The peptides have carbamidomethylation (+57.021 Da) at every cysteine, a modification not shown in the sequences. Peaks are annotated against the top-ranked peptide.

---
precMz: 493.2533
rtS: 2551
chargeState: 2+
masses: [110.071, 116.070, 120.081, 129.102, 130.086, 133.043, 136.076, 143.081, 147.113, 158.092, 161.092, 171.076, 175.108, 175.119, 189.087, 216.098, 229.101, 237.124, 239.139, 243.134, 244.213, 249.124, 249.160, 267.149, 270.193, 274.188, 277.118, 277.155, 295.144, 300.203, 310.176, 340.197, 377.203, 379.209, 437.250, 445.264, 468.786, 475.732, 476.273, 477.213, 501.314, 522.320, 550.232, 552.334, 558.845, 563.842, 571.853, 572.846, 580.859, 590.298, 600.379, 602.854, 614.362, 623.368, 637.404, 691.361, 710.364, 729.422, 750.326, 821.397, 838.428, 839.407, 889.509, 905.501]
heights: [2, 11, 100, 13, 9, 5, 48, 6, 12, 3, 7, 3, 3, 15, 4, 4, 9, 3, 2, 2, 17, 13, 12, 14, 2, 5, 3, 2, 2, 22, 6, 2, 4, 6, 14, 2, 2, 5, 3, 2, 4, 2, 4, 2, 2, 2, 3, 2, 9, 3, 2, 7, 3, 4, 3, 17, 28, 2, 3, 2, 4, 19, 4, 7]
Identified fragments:
imm. F	120.081
y6	691.361
a2	267.149
y1-H2O	129.102
y1	147.113
y1-NH3	130.086
y3	377.203
y7	838.428
y4	476.273
b2	295.144
Potential peptides:
1) FFSQVTEK, probability 0.99
Modified residues: none | Molecular formula: C46H68N10O14 | Monoisotopic mass: 984.4916 Da | Mass error: +0.4 ppm | Matched intensity: 33% | Cleavages seen: 5 of 7 | Species: Entamoeba histolytica | Observed mass: 984.492 Da

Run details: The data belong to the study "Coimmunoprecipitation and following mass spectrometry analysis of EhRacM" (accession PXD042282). Organism(s): Entamoeba histolytica HM-1:IMSS. Experimental condition: strain: HM-1:IMSS; material: trophozoites; genotype: empty vector (pEhEx-HA mock); treatment: DSP crosslinking; medium: BIS medium; extract: anti-HA co-immunoprecipitation eluate. Digested with trypsin. Analysis was carried out on Orbitrap Fusion Lumos.